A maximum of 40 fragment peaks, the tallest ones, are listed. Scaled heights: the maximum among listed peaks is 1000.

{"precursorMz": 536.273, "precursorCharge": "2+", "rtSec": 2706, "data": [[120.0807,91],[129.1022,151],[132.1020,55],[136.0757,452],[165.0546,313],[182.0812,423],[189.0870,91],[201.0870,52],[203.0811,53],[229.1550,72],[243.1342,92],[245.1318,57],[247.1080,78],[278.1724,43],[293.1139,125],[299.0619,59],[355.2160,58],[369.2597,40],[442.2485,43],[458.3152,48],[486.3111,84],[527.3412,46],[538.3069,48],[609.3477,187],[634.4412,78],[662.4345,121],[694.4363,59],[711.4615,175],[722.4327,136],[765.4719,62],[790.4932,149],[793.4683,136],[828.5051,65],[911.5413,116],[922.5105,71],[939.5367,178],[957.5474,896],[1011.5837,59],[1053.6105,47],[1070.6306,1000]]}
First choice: KLMLSTSEY [good]
Monoisotopic mass: 1070.5318 Da; Share of listed intensity explained: 20%; Backbone bonds with an ion: 2 of 8; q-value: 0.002; Protein: TP53-binding protein 1 (TP53BP1, Q12888); Protein's organism: Homo sapiens; Order not shown by the fragments: K1-L4, S5-E8
Fragment assignments: 182.0812 = y1, 486.3111 = b4, 293.1139 = y2-H2O, 355.2160 = b3-H2O, 278.1724 = b5-H2O++, 458.3152 = a4, 136.0757 = immonium Y

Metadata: Species of origin: Homo sapiens. Digestion protocol: none (no protease). Which instrument? orbitrap.